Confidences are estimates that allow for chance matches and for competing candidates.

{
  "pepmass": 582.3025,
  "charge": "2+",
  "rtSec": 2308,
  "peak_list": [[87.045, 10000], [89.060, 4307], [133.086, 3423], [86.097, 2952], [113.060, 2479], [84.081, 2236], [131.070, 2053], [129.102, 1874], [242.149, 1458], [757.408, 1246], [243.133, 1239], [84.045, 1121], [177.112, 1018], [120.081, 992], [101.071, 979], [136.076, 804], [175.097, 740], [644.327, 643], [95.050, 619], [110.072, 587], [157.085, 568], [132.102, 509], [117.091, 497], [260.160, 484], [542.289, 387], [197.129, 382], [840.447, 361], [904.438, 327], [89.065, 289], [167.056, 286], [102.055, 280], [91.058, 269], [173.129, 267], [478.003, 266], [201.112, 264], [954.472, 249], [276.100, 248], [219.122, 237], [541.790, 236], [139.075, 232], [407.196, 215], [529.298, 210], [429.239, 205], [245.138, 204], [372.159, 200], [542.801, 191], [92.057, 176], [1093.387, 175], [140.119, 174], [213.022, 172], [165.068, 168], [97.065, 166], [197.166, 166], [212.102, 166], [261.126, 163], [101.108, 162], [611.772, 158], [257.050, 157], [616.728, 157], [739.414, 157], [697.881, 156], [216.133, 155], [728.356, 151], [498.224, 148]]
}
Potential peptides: {"KSLEADLM(+15.99)QL": "99%"}
PTMs: oxidation on M8
Chemical formula: C49H86N12O18S
Theoretical neutral mass: 1162.5904 Da
Error: +0.1 ppm
Bond coverage: 6 of 9
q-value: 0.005
Protein match: Myosin-11 (MYH11, P35749)
Protein's organism: Homo sapiens
Measured neutral mass: 1162.590 Da
Residues the ladder does not order: K1-S2, L3-A5
What each peak is:
84.045  E-H2O immonium
84.081  K-NH3 immonium
86.097  L/I immonium
101.071  Q immonium
101.108  a1
102.055  E immonium
132.102  y1
216.133  b2
242.149  y2-H2O
243.133  y2-NH3
260.160  y2
407.196  y3
529.298  b5
644.327  b6
757.408  b7
840.447  b8-CH4SO
904.438  b8

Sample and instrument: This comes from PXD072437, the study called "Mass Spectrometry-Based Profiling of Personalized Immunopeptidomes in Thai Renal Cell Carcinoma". Material from Homo sapiens was analysed. These peptides were analyzed without prior protease digestion. The instrument used was Q Exactive HF.